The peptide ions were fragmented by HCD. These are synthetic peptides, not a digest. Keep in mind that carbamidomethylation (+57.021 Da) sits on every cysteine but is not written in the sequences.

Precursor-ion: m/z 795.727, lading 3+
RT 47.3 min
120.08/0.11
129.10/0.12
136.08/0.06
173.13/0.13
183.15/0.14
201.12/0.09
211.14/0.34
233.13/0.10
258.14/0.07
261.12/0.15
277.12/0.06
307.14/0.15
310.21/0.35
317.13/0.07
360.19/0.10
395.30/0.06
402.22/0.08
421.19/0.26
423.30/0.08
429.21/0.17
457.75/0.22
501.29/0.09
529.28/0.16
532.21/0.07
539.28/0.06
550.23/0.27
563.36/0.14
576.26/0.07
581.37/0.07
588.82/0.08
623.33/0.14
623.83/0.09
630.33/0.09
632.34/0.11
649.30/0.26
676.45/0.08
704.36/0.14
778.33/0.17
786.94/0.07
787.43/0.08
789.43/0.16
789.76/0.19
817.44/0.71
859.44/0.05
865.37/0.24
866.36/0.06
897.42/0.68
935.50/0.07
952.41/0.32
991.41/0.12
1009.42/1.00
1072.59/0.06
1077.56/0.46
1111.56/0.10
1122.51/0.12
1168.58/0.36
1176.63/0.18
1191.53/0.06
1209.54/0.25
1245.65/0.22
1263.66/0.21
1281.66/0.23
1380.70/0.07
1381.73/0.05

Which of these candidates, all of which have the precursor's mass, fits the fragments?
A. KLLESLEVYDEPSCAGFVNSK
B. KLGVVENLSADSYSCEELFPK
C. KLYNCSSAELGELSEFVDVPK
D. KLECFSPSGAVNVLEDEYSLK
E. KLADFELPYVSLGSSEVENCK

Best fit: E
Looking at matched b and y ions, we get 0 for A, 0 for B, 0 for C, 0 for D and 18 for E.

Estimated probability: 0.99
Fragment assignments:
| m/z | ion |
|---|---|
| 1009.42 | y9 |
| 817.44 | b7 |
| 897.42 | y16-NH3++ |
| 1077.56 | b9 |
| 211.14 | LP internal |
| 952.41 | y8 |
| 550.23 | y4 |
| 649.30 | y5 |
| 421.19 | y3 |
| 1209.54 | y11 |
| 865.37 | y7 |
| 457.75 | b8++ |
| 1245.65 | b11-H2O |
| 1263.66 | b11 |
| 1176.63 | b10 |
| 261.12 | PY internal |
| 307.14 | y2 |
| 623.33 | b11-H2O++ |
| 183.15 | LP-CO internal |
| 704.36 | b6 |
| 173.13 | SL-CO internal |
| 129.10 | y1-H2O |
| 991.41 | y9-H2O |
| 1122.51 | y10 |
| 632.34 | b11++ |
| 120.08 | F immonium |
| 360.19 | PYV internal |
| 233.13 | PY-CO internal |
| 623.83 | b11-NH3++ |
| 201.12 | SL internal |
| 588.82 | b10++ |
| 258.14 | SLG internal |
| 1191.53 | y11-H2O |
| 539.28 | b9++ |
| 136.08 | Y immonium |
| 277.12 | FE internal |